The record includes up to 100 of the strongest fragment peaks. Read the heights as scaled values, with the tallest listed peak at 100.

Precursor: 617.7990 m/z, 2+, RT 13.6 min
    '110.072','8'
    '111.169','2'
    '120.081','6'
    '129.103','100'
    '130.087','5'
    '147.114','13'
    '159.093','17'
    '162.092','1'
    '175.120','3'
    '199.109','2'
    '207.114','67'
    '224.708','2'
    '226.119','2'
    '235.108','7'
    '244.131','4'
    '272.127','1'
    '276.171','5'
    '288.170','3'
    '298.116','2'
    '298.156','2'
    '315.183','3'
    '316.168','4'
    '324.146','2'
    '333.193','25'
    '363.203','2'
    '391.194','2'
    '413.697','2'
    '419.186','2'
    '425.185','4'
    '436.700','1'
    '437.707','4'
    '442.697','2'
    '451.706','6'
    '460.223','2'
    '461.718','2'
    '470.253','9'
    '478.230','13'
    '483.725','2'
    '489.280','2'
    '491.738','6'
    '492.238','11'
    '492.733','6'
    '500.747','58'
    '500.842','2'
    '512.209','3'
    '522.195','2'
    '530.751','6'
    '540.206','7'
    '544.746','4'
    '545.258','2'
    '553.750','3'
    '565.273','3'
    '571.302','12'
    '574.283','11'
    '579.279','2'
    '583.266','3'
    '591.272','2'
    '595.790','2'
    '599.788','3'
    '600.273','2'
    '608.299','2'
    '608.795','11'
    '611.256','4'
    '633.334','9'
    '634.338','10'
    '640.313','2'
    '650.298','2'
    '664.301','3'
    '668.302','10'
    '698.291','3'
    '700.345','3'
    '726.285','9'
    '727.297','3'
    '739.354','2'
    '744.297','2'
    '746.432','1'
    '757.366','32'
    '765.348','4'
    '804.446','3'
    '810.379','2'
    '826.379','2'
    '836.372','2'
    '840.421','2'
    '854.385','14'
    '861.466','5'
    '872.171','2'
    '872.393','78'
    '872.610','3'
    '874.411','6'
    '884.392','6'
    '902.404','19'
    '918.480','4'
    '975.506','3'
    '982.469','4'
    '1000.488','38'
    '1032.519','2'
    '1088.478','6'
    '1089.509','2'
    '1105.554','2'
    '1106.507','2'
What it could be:
1) SFKDGETHWK	99%
Modified residues: none; Intensity explained: 78%; Backbone bonds with an ion: 9 of 9; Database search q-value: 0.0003
Peak assignments: imm(H) 110.072 | imm(F) 120.081 | y(1)-H2O 129.103 | y(1)-NH3 130.087 | y(1) 147.114 | imm(W) 159.093 | a(2) 207.114 | b(2) 235.108 | int. KD 244.131 | int. FK 276.171 | y(2)-H2O 315.183 | y(2)-NH3 316.168 | int. HW 324.146 | y(2) 333.193 | b(3) 363.203 | y(7)^2 436.700 | b(8)-H2O^2 442.697 | b(8)^2 451.706 | b(4)-H2O 460.223 | y(3) 470.253 | b(4) 478.230 | y(8)-H2O^2 491.738 | y(8)-NH3^2 492.238 | y(8)^2 500.747 | b(9)^2 544.746 | y(9)-H2O^2 565.273 | y(4) 571.302 | y(9)^2 574.283 | precursor-H2O^2 608.795 | b(6) 664.301 | y(5) 700.345 | y(6)-H2O 739.354 | y(6) 757.366 | b(7) 765.348 | y(7)-H2O 854.385 | y(7) 872.393 | a(8) 874.411 | b(8)-H2O 884.392 | b(8) 902.404 | y(8) 1000.488 | b(9) 1088.478

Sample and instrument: Sampled organism(s): Desulfofundulus sp. TPOSR. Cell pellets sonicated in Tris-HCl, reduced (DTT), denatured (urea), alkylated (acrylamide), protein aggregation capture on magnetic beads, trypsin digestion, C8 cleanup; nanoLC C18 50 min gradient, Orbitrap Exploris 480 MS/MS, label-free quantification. Recorded for this sample: strain: TPOSR (DSM 110707); genome: GCF_011393055.1; material: cells; treatment: lactate (20 mM) as electron donor; time: mid-exponential phase. The proteins underwent trypsin digestion. Note that the data were acquired on Orbitrap Exploris 480 with HCD fragmentation.